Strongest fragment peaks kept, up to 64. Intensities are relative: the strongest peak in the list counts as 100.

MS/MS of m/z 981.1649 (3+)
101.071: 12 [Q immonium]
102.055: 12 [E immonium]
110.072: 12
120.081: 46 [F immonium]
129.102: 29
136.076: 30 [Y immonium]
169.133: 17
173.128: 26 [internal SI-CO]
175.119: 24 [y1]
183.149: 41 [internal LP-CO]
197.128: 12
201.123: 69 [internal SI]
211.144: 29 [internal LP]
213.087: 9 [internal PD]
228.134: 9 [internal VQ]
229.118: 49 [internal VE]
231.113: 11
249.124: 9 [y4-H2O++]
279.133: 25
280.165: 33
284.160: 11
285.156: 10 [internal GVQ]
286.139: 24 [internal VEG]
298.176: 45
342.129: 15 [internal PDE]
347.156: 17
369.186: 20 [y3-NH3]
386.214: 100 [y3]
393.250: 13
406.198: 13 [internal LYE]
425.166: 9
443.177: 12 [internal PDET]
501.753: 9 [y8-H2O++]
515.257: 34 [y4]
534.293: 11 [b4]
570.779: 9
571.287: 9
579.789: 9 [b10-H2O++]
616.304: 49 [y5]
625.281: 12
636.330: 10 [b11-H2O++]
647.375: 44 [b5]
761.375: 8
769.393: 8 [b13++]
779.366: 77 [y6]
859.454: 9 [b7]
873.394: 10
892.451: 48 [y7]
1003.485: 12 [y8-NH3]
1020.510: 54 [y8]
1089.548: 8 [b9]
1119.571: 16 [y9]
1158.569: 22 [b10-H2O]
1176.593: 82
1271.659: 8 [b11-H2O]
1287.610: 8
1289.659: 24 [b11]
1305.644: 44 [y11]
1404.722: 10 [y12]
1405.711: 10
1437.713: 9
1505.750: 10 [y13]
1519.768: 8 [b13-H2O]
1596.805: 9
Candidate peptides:
#1 KLYELPDETSIFTVEGVQLYTEPNR	99%
Theoretical neutral mass: 2940.4757 Da | Error: -1.0 ppm | Order taken from the database: K1-E4, P6-D7, E8-T9, S10-I11, E15-G16, P23-N24

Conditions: Sample source (organism): Drosophila melanogaster. The digestion used trypsin. Acquired on Q Exactive with HCD.